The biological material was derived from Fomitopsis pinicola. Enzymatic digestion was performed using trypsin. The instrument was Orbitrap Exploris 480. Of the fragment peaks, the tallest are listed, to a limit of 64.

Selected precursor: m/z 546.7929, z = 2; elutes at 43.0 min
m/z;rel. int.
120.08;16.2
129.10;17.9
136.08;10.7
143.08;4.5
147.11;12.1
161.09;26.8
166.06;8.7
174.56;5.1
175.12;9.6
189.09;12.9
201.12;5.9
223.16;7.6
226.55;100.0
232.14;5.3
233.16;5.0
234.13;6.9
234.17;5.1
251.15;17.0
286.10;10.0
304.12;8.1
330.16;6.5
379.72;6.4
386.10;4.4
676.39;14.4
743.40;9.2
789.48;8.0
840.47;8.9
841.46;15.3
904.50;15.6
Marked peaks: 147.11 [y1] | 676.39 [y6] | 789.48 [y7] | 904.50 [y8] | 189.09 [b2] | 304.12 [b3] | 129.10 [y1-H2O] | 286.10 [b3-H2O] | 161.09 [a2]
Likeliest peptide: TSDLTSELVK 0.90
Modified residues: none
Formula: C46H81N11O19
Calculated monoisotopic mass: 1091.5710 Da
Precursor mass error: +0.2 ppm
Explained intensity: 33%
Cleavages seen: 4 of 9
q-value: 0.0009
Order not shown by the fragments: T1-S2, T5-V9